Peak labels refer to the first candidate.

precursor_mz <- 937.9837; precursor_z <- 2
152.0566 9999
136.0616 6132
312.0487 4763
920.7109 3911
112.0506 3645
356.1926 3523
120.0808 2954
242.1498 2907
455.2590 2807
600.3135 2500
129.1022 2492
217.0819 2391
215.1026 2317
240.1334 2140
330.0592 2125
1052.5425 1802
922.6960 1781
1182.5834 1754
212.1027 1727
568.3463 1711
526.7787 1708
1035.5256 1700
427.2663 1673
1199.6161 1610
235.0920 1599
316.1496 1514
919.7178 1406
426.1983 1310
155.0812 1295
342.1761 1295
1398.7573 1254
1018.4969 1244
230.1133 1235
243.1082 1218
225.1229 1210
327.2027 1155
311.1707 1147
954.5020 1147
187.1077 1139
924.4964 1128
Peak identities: 235.0920 = y2 +DT; 242.1498 = b2 +LQ; 356.1926 = b3 +N; 455.2590 = b4 +V; 568.3463 = b5 +L; 924.4964 = b8 +NNQ; 1052.5425 = b9 +Q; 1199.6161 = b10 +F; 217.0819 = y2-H2O; 316.1496 = y3-H2O; 225.1229 = b2-NH3; 1035.5256 = b9-NH3; 1182.5834 = b10-NH3; 427.2663 = a4; 212.1027 = int. AGT-H2O; 230.1133 = int. AGT; 327.2027 = int. NVL; 342.1761 = int. QNV; 120.0808 = imm(F)
Suggested sequence: LQNVLNNQQFLAGTVDT
ID confidence: very high
Also possible: nothing close
Modifications: none | Monoisotopic mass: 1873.9534 Da | Precursor mass error: -0.3 ppm | Matched intensity: 40% | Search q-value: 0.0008 | Organism: Homo sapiens | Residues the ladder does not order: L1-Q2, N6-Q8, L11-V15, D16-T17

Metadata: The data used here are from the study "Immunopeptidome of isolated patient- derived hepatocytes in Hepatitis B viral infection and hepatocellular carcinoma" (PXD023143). The sample was prepared from Homo sapiens. Recorded for this sample: extract: HLA-I bound peptides (immunoprecipitation). Digestion protocol: none (no protease). Fragmentation by HCD; spectra measured on Orbitrap Fusion Lumos.